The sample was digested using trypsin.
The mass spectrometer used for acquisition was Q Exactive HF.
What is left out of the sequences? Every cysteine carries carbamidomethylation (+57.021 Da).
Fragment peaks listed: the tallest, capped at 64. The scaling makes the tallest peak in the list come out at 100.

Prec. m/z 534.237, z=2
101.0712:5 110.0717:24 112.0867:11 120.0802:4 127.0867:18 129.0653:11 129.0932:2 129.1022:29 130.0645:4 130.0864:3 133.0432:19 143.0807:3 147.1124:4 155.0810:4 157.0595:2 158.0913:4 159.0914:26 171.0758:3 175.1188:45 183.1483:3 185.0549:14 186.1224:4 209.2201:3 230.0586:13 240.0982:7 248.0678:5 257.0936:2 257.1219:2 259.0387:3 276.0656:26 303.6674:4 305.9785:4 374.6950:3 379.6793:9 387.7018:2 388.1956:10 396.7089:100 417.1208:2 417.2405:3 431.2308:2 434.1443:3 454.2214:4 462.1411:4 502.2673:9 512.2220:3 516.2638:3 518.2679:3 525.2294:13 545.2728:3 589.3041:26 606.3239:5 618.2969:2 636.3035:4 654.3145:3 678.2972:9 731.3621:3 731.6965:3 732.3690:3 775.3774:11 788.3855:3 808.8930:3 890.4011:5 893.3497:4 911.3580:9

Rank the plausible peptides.
CDWSSTRR
Certainty: high

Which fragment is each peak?
112.0867 = imm R-NH3 | 133.0432 = a1 | 158.0913 = y1-NH3 | 159.0914 = imm W | 175.1188 = y1 | 248.0678 = a2 | 276.0656 = b2 | 303.6674 = y5++ | 387.7018 = y6-H2O++ | 388.1956 = y6-NH3++ | 396.7089 = y6++ | 434.1443 = a3 | 454.2214 = y7++ | 462.1411 = b3 | 502.2673 = y4-NH3 | 525.2294 = p-H2O++ | 589.3041 = y5-NH3 | 606.3239 = y5 | 775.3774 = y6-NH3 | 890.4011 = y7-NH3 | 893.3497 = b7

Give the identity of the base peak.
Ion y6++ is the peak at m/z 396.7089: the last 6 residues (WSSTRR), charge 2+.

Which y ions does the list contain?
y1, y5, y6 and y7.